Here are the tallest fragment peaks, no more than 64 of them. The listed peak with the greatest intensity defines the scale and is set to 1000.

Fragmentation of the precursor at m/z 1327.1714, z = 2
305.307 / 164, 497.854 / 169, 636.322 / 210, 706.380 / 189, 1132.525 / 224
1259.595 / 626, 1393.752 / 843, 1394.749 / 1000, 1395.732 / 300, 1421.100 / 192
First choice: EMVTQAQQEITVQQLMAHLDAIR 60%; alternatively something unlisted 40%
Matched peaks: y(12) (1394.75), b(11) (1259.60)

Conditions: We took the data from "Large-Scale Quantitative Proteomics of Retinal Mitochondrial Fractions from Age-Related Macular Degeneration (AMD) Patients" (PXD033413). Species: Homo sapiens. Protease: trypsin. The peptides were measured on Orbitrap Fusion Lumos.